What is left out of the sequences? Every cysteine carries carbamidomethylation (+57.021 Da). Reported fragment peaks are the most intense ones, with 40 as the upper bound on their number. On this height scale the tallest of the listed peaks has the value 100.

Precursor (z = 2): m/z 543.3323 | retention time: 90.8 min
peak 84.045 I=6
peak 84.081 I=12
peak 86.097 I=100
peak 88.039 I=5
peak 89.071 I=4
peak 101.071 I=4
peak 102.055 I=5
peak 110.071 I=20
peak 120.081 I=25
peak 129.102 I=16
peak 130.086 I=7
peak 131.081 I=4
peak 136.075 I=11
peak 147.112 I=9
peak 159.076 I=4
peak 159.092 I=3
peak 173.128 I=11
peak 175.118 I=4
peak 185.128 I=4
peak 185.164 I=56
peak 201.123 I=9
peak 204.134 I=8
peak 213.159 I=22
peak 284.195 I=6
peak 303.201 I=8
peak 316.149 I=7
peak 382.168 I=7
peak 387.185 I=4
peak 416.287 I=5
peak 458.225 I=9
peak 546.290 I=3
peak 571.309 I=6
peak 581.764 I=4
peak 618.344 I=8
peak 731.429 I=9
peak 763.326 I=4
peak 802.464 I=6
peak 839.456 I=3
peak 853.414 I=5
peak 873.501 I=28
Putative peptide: LVAALSDIVGK
Estimated probability: 0.99
Other contenders: -
Monoisotopic mass: 1084.6492 Da | Precursor error: +0.8 ppm | Share of listed intensity explained: 72% | Bonds covered: 8 of 10 | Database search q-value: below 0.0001 | From protein: Probable D-lactate dehydrogenase, mitochondrial (MEDL_40170, A0A8S3T945) | Position in protein: 40-50 | Species: Mytilus edulis | Observed mass: 1084.650 Da
Ions assigned: 86.097: imm(L/I), 185.164: a2, 873.501: y9, 213.159: b2, 129.102: y1-18, 84.081: imm(K-17), 173.128: internal LS-28, 147.112: y1, 201.123: internal LS, 731.429: y7, 618.344: y6, 204.134: y2, 303.201: y3, 316.149: internal LSD, 130.086: y1-17, 802.464: y8, 284.195: b3, 416.287: y4, 88.039: imm(D), 387.185: internal ALSD, 185.128: internal AL

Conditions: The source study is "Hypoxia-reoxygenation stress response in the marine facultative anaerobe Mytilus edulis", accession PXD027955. The sample derives from Mytilus edulis. The sample: material: digestive gland mitochondria; extract: phosphoprotein enrichment; treatment: normoxic control. The enzyme used for digestion was trypsin. Spectra were acquired on Q Exactive.